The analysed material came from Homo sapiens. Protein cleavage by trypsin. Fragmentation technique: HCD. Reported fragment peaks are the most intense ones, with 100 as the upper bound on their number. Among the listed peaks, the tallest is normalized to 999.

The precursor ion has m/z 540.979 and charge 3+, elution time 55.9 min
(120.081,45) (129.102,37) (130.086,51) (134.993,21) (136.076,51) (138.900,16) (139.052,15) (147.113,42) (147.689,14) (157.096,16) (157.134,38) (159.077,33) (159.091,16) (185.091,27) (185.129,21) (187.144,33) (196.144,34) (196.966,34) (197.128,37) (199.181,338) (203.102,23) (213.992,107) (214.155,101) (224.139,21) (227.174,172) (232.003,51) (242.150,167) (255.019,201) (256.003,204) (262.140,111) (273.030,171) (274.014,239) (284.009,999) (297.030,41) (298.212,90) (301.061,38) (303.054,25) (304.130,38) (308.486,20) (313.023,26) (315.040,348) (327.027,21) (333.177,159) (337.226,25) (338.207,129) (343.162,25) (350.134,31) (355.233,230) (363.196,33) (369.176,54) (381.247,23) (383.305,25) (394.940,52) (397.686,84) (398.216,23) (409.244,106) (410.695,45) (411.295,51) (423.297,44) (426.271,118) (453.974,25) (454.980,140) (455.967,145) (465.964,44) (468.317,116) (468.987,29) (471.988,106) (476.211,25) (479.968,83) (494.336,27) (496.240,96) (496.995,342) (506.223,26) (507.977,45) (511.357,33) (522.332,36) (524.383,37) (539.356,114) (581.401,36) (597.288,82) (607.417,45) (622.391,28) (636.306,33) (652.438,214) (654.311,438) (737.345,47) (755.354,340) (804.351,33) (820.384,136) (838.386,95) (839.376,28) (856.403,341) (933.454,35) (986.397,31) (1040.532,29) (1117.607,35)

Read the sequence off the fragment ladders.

The neutral mass calculated from the precursor m/z 540.979 and charge 3+ is 1619.915 Da.

y series, C-terminal end first, starting from the mass of water plus a proton (19.018):
y1 147.113: +128.095 = K
y2 262.140: +115.027 = D
y3 333.177: +71.037 = A
y4 496.240: +163.063 = Y
y5 597.288: +101.048 = T
y6 654.311: +57.023 = G
y7 755.354: +101.043 = T
y8 856.403: +101.049 = T
y10 1040.532: +184.129 = a gap that may be A + L/I (this step gives no order)
Remaining mass between the last y ion and MH+: 580.39 = unidentified residues

b ions: N-terminus first, starting mass one proton (1.007):
b2 227.174: +226.167 = perhaps L/I + L/I
b3 355.233: +128.059 = Q
b4 468.317: +113.084 = L/I
b5 581.401: +113.084 = L/I
b6 652.438: +71.037 = A

Given the precursor mass, the b ion at 652.438 and the y ion at 856.403 break bonds that are 113.09 apart: L/I

These steps get as far as <gap 226.167>QLLALTTGTYADK, leaving the gaps open. L = Leu or Ile.

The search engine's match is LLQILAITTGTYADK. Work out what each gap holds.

The gap of 226.167 is LL, calculated 226.168.
The peptide's calculated mass is 1619.913 Da.

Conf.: very high
Ions assigned:
y1-H2O 129.10
y1-NH3 130.09
imm Y 136.08
y1 147.11
a2 199.18
b2 227.17
y2 262.14
internal ILA 298.21
y3 333.18
b3-H2O 337.23
b3-NH3 338.21
internal YAD 350.13
b3 355.23
y7-H2O++ 369.18
internal ILAI 411.30
internal QILA 426.27
b4 468.32
y4 496.24
b5 581.40
y5 597.29
y6-H2O 636.31
b6 652.44
y6 654.31
y7-H2O 737.35
y7 755.35
y8-H2O 838.39
y8-NH3 839.38
y8 856.40
y10 1040.53